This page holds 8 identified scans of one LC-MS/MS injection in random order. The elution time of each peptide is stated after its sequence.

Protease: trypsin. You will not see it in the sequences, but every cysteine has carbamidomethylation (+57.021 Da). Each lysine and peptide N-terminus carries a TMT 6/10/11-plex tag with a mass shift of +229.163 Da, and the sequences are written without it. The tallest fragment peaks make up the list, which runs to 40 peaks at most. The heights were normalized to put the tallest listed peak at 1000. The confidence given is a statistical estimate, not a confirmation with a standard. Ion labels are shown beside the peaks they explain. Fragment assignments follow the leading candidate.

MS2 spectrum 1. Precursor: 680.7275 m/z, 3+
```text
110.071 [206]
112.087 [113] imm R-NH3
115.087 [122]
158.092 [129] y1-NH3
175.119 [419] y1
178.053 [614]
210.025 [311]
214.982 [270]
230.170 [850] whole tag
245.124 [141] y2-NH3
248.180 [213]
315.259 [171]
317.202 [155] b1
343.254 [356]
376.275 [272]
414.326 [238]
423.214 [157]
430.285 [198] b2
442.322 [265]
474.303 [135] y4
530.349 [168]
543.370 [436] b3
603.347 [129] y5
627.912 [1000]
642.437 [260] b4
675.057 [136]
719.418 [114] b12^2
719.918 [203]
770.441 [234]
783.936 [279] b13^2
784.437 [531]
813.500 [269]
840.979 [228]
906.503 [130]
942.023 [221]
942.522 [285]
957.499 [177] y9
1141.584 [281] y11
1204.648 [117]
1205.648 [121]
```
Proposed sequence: SILVTRPSPAGEELVSR
Match confidence: 0.99
Also possible: none in contention
Elution time: 45.4 minutes

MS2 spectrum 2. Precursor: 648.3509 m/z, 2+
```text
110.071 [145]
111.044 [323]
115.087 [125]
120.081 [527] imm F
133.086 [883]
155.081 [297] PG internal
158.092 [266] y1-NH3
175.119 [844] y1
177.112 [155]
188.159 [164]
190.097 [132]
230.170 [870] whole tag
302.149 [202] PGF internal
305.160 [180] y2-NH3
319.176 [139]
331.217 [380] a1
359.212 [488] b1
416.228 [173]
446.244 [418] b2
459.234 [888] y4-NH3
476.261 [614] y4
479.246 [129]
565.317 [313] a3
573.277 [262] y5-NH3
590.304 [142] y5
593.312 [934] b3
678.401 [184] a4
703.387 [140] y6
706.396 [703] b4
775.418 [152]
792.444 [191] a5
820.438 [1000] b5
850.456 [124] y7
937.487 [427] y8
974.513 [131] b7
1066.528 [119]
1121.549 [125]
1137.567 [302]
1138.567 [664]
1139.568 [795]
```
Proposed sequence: ESFLNPGFR
Match confidence: 0.99
Also possible: none in contention
Elution time: 52.6 minutes

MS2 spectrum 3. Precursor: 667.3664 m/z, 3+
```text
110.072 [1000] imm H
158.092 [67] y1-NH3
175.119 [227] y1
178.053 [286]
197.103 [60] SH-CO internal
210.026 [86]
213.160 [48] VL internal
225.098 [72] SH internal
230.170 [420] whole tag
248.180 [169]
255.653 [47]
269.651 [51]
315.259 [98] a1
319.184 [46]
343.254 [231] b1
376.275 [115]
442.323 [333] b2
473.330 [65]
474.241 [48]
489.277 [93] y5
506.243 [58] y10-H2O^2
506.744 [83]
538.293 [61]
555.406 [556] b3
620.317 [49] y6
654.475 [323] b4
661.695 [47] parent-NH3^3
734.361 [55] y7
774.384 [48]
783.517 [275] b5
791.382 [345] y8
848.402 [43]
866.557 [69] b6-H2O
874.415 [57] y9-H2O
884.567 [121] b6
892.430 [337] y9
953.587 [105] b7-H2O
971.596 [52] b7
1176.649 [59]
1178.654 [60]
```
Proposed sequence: IVLVETSHTGNMGSVAR
Match confidence: 0.99
Also possible: none in contention
Elution time: 45.5 minutes

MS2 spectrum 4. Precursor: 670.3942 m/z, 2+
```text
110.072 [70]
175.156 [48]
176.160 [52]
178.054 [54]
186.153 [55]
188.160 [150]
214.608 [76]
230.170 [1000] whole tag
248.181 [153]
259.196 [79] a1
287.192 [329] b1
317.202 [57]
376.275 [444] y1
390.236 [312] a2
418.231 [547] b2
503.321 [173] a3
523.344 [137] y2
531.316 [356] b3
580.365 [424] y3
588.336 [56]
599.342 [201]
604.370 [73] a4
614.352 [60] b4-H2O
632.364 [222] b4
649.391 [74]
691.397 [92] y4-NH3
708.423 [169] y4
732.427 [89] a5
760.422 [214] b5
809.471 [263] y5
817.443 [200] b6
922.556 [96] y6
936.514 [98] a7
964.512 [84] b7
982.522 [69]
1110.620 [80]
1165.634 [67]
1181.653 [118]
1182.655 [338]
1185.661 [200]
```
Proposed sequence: GMLTQGFK
Match confidence: 0.99
Also possible: none in contention
Elution time: 50.0 minutes

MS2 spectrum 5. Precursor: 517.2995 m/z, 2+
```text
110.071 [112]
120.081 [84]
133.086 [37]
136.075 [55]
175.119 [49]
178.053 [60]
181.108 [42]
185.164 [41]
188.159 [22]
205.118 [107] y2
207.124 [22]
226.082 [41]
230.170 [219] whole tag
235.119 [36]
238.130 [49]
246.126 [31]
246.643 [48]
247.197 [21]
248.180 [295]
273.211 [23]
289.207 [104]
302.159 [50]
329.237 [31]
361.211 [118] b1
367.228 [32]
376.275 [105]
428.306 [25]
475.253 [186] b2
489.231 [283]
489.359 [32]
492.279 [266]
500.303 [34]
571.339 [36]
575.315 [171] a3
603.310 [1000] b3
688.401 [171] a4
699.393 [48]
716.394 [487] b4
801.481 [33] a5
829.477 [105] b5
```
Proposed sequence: MNQLLVS
Match confidence: 0.90
Also possible: none in contention
Elution time: 56.4 minutes

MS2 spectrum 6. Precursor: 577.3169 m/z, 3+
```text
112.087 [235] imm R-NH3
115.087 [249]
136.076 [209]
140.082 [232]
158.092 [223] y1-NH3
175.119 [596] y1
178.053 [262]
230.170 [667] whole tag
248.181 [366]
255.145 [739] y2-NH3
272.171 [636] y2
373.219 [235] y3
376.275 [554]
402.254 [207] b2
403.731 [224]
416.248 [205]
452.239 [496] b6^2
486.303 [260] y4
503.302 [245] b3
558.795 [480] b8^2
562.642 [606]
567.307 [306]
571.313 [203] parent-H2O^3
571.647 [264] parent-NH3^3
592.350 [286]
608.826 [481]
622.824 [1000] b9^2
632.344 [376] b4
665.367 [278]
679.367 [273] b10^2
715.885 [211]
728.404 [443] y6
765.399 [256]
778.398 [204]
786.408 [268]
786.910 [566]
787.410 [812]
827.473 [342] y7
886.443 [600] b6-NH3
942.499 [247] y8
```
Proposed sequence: ATTERDVNQLTPR
Match confidence: 0.99
Also possible: none in contention
Elution time: 31.7 minutes

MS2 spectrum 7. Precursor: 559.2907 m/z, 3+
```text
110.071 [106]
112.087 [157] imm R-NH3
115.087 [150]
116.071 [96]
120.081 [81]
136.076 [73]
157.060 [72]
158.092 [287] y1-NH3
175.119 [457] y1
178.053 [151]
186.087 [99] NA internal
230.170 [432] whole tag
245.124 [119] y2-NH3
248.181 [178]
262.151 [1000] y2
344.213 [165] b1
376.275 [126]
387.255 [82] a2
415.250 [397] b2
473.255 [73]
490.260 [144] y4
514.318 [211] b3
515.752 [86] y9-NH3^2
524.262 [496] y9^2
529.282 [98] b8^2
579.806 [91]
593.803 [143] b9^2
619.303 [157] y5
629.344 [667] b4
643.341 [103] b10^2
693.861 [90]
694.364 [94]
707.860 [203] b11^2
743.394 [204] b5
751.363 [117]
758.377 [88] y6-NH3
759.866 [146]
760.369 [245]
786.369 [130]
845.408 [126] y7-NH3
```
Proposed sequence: NAVDNASREVESR
Match confidence: 0.99
Also possible: none in contention
Elution time: 30.1 minutes

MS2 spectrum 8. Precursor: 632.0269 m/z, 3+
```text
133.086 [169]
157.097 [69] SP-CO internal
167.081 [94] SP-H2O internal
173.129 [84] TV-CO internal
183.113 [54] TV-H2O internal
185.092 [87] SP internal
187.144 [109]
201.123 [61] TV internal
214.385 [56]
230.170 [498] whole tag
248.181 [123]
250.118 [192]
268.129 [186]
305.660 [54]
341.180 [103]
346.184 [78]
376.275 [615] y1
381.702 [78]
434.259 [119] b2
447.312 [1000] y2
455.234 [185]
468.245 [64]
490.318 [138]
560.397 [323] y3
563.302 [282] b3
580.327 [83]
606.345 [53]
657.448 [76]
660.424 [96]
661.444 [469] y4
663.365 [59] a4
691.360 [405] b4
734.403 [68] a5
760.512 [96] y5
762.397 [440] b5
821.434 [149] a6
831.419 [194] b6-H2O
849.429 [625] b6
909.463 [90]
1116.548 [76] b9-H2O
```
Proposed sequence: GFEQASPSTVTLAK
Match confidence: 0.99
Also possible: none in contention
Elution time: 47.9 minutes